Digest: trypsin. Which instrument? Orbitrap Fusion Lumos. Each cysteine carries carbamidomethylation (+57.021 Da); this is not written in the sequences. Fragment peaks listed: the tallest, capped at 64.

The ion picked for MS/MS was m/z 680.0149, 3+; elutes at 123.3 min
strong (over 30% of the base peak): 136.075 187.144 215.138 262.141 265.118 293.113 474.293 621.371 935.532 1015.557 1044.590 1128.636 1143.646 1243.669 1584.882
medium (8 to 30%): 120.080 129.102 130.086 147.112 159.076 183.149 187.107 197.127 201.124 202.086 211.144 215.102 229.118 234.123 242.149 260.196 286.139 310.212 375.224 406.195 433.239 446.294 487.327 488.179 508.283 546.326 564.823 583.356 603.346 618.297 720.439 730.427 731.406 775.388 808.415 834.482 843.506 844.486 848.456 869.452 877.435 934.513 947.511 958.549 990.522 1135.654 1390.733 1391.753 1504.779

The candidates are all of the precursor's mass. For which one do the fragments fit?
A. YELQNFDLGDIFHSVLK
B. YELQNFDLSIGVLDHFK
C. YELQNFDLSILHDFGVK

Option: A; peptide: YELQNFDLGDIFHSVLK.

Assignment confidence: 99%
Labelled peaks: {"120.08": "immonium F", "129.10": "y1-H2O", "130.09": "y1-NH3", "136.08": "immonium Y", "147.11": "y1", "187.11": "int SV", "201.12": "int DL-CO", "215.14": "y4-NH3^2+", "229.12": "int DL", "242.15": "int LQ", "260.20": "y2", "265.12": "a2", "286.14": "int DLG", "293.11": "b2", "406.20": "b3", "446.29": "y4", "508.28": "y9^2+", "564.82": "y10^2+", "583.36": "y5", "730.43": "y6", "808.42": "y14-NH3^2+", "843.51": "y7", "1015.56": "y9", "1128.64": "y10", "1243.67": "y11", "1390.73": "y12", "1504.78": "y13"}